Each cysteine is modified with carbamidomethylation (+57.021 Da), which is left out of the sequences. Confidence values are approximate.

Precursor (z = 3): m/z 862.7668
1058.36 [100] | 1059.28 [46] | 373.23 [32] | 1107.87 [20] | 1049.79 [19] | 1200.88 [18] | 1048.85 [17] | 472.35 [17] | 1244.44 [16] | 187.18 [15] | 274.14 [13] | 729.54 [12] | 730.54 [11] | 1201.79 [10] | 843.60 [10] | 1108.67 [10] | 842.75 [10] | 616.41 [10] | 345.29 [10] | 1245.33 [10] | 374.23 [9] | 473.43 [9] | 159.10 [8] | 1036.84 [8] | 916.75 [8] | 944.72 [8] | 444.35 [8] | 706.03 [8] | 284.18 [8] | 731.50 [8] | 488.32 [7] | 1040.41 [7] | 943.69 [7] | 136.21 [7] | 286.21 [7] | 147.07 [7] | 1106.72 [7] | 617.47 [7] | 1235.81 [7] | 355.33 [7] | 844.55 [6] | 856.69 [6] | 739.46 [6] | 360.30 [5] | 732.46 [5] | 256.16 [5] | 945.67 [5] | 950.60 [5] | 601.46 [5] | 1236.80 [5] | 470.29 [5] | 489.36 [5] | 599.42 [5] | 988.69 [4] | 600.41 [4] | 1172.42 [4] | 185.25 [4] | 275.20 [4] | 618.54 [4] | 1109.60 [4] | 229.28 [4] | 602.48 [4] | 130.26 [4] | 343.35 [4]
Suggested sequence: VSGEVPWFGIEQEYTLLQQNVK with a sodium ion in place of a proton (+21.982 Da) (unlocalised)
ID confidence: 90%
What each peak is:
1058.36 [100] y(17)^2 | 1059.28 [46] n/a | 373.23 [32] b(4) | 1107.87 [20] y(18)^2 | 1049.79 [19] n/a | 1200.88 [18] y(20)^2 | 1048.85 [17] n/a | 472.35 [17] b(5) | 1244.44 [16] y(21)^2 | 187.18 [15] b(2) | 274.14 [13] n/a | 729.54 [12] y(6) | 730.54 [11] n/a | 1201.79 [10] n/a | 843.60 [10] n/a | 1108.67 [10] n/a | 842.75 [10] y(7) or y(14)^2 | 616.41 [10] y(5) | 345.29 [10] a(4) | 1245.33 [10] n/a | 374.23 [9] b(4) iso1 | 473.43 [9] n/a | 159.10 [8] imm(W) | 1036.84 [8] n/a | 916.75 [8] y(15)^2 | 944.72 [8] n/a | 444.35 [8] a(5) | 706.03 [8] n/a | 284.18 [8] n/a | 731.50 [8] n/a | 488.32 [7] y(4) | 1040.41 [7] n/a | 943.69 [7] y(8) | 136.21 [7] imm(Y) | 286.21 [7] n/a | 147.07 [7] y(1) | 1106.72 [7] y(9) | 617.47 [7] n/a | 1235.81 [7] y(10) | 355.33 [7] b(4)-18 | 844.55 [6] n/a | 856.69 [6] n/a | 739.46 [6] n/a | 360.30 [5] y(3) | 732.46 [5] n/a | 256.16 [5] n/a | 945.67 [5] n/a | 950.60 [5] n/a | 601.46 [5] n/a | 1236.80 [5] y(10) iso1 | 470.29 [5] y(4)-18 | 489.36 [5] n/a | 599.42 [5] y(5)-17 | 988.69 [4] n/a | 600.41 [4] n/a | 1172.42 [4] n/a | 185.25 [4] n/a | 275.20 [4] n/a | 618.54 [4] n/a | 1109.60 [4] n/a | 229.28 [4] y(2)-17 | 602.48 [4] n/a | 130.26 [4] y(1)-17 | 343.35 [4] y(3)-17

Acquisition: Sample organism: Arabidopsis thaliana. Recorded for this sample: material: seedlings; time: 10 days old. Digestion enzyme: trypsin. Instrument: Orbitrap Fusion. Expect fragment mass errors of up to 0.5 m/z.